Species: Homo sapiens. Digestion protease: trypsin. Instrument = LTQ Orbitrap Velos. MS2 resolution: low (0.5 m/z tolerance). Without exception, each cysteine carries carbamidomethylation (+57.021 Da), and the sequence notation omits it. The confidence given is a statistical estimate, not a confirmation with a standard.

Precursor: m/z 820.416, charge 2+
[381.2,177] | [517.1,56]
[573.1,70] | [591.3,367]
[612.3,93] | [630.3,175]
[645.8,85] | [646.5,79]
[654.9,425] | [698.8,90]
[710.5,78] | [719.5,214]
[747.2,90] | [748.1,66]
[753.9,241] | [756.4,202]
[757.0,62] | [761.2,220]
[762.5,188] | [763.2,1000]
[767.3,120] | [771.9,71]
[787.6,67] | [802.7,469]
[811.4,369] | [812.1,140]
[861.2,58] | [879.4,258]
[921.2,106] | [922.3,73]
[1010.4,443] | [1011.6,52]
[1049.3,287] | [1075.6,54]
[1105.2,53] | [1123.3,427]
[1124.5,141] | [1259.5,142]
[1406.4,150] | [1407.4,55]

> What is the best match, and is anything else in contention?
DSEGKLMCKPIFSK
Estimated confidence: firm
Runners-up: n/a

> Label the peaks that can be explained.
381.2 y3
591.3 y5
879.4 y7
1010.4 y8
1123.3 y9
654.9 y11^2
763.2 y13^2
517.1 b5
630.3 b6
761.2 b7
921.2 b8
1049.3 b9
1259.5 b11
747.2 b13^2
573.1 y5-H2O
861.2 y7-H2O
645.8 y11-H2O^2
710.5 y12-H2O^2
753.9 y13-H2O^2
612.3 b6-H2O
719.5 y12^2 or y6
811.4 prec-H2O^2
922.3 b8 iso1
1011.6 y8 iso1
1124.5 y9 iso1

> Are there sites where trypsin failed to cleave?
1, located after K5.

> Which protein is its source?
Eukaryotic translation initiation factor 2 subunit 3 (EIF2S3, P41091), residues 304 to 317.